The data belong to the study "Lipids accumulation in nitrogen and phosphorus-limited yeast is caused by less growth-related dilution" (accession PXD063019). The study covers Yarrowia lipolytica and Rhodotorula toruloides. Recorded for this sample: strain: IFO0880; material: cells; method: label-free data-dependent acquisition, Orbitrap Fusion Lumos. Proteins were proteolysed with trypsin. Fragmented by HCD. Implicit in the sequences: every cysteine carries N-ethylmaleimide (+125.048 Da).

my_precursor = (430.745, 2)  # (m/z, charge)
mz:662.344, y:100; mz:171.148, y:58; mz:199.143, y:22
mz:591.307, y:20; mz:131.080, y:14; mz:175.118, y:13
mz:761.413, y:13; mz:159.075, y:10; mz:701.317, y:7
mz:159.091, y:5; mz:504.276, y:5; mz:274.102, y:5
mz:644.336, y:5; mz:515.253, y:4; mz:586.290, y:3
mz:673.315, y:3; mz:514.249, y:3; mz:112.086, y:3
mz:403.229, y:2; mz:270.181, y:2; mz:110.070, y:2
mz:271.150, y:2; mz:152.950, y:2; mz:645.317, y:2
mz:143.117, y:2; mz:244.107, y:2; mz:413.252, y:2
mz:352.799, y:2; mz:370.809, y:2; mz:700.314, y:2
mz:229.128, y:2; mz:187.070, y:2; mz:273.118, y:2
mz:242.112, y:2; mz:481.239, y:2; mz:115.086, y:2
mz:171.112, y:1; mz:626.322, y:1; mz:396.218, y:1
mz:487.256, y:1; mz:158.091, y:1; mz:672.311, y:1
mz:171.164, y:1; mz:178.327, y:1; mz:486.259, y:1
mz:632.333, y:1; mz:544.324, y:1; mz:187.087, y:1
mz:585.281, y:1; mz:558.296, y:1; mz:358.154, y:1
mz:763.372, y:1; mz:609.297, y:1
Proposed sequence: VVASTIDR (secure)
Elemental formula: C36H65N11O13
Bonds covered: 6 of 7
Precursor neutral mass: 859.475 Da
Residues whose order the peaks leave open: I6-D7
Peak annotations:
112.086  R-NH3 immonium
131.080  internal-AS-CO
143.117  internal-VA-CO
158.091  y1-NH3
159.075  internal-AS
171.112  internal-VA
171.148  a2
175.118  y1
199.143  b2
270.181  b3
273.118  y2-NH3
403.229  y3
504.276  y4
591.307  y5
644.336  y6-H2O
645.317  y6-NH3
662.344  y6
761.413  y7